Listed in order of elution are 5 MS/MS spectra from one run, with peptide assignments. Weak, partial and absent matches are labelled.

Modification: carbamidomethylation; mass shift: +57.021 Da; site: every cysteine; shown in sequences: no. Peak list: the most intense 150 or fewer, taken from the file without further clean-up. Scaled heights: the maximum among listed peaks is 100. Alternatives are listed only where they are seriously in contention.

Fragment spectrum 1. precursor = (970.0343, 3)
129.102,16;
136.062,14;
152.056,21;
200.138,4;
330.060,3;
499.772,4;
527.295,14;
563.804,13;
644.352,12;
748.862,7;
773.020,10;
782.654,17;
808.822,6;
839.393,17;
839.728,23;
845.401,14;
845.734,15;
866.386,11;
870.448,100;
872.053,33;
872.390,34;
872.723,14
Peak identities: 644.352 y6, 870.448 y8, 499.772 y9²⁺, 563.804 y11²⁺, 200.138 b2, 748.862 y15-H3PO4²⁺
Best candidate: KAPS[+79.9663]AS[+79.9663]DS[+79.9663]DSKADS[+79.9663]DGAKPEPVAMAR
Estimated probability: 0.15
Next best: KAPS[+79.9663]ASDS[+79.9663]DS[+79.9663]KADS[+79.9663]DGAKPEPVAMAR 0.10; KAPS[+79.9663]AS[+79.9663]DSDS[+79.9663]KADS[+79.9663]DGAKPEPVAMAR 0.10; KAPSAS[+79.9663]DS[+79.9663]DS[+79.9663]KADS[+79.9663]DGAKPEPVAMAR 0.10

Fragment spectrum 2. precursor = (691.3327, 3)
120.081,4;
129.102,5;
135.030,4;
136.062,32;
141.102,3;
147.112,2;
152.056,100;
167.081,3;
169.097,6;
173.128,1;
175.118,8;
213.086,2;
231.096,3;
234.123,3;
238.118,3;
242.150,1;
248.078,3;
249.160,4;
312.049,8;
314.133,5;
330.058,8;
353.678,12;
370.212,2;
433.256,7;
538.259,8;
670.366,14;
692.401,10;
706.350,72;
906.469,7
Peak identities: 175.118 y1, 538.259 y4, 706.350 y6, 353.678 y6²⁺, 906.469 y8, 433.256 b3, 670.366 b6-H3PO4, 249.160 a2, 141.102 int PA-CO, 169.097 int PA, 213.086 int TE-H2O, 231.096 int TE, 120.081 imm(F)
Best candidate: YIRPAS[+79.9663]PATETVPAFSER
Estimated probability: 0.85
Next best: none in contention

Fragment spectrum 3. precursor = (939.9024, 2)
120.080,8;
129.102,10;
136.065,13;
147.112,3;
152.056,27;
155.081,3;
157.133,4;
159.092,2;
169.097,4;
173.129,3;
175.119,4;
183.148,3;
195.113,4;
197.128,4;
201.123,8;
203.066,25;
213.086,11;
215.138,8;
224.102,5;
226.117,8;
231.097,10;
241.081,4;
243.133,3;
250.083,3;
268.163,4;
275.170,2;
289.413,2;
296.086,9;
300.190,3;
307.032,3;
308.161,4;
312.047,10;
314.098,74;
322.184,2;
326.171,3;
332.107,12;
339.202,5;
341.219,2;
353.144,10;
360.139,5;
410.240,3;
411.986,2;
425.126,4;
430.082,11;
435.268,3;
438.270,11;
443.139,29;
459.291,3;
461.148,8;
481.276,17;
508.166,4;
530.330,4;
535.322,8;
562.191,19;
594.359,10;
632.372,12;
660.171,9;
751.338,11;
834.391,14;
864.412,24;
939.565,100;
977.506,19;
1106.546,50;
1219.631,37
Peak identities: 430.082 y3, 660.171 y5, 751.338 b8, 864.412 b9, 977.506 b10, 1106.546 b11, 1219.631 b12, 203.066 y2-H3PO4, 332.107 y3-H3PO4, 461.148 y4-H3PO4, 562.191 y5-H3PO4, 322.184 int HAL, 360.139 int TEE, 435.268 int HALL
Best candidate: GSSPDVHALLEITEES[+79.9663]D
Estimated probability: 0.95
Next best: none in contention

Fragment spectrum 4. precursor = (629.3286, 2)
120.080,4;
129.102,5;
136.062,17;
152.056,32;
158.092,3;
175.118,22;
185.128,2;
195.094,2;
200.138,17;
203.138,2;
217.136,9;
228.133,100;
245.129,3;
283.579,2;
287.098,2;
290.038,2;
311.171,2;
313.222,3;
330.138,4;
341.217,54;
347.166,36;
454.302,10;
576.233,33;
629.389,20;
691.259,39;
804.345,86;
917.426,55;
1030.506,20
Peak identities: 691.259 y5, 804.345 y6, 917.426 y7, 1030.506 y8, 228.133 b2, 341.217 b3, 454.302 b4, 200.138 a2, 313.222 a3
Best candidate: INILLQTY[+79.9663]IS
Estimated probability: 0.15
Next best: INILLQTYIS[+79.9663] 0.10

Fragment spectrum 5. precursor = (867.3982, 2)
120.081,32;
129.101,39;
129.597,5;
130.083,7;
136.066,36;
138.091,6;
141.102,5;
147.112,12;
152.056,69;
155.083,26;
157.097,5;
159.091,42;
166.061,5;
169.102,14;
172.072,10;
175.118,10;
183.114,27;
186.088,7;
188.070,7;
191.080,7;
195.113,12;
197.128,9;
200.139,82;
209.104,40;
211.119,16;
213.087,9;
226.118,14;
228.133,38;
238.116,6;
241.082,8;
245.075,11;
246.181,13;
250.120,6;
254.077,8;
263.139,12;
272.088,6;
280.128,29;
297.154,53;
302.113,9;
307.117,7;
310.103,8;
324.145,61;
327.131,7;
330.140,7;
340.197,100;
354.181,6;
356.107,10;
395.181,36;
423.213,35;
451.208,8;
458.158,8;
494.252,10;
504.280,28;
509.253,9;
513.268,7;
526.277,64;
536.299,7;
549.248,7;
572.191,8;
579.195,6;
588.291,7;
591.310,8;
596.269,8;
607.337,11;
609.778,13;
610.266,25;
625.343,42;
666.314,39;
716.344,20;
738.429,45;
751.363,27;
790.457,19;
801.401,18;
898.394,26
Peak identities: 340.197 y3, 526.277 y4, 625.343 y5, 738.429 y6, 228.133 b2, 297.154 b3-H3PO4, 898.394 b9-H3PO4, 200.139 a2, 395.181 int WHA, 423.213 int VWH, 494.252 int VWHA, 536.299 int LVWH, 159.091 imm(W)
Best candidate: NLS[+79.9663]SDDANVLVWHAL
Estimated probability: 0.65
Next best: NLSS[+79.9663]DDANVLVWHAL 0.25

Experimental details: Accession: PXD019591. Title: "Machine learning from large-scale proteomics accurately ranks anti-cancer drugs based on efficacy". The biological source of the sample is Homo sapiens. Proteomic and phosphoproteomic profiling of a panel of AML, esophageal and hepatocellular carcinoma cell lines, each grown in three independent cultures, to train a machine learning model that ranks anti-cancer drugs by efficacy. Runs are basal profiles without drug treatment. Peptides were generated by digestion with trypsin. Run on Q Exactive Plus.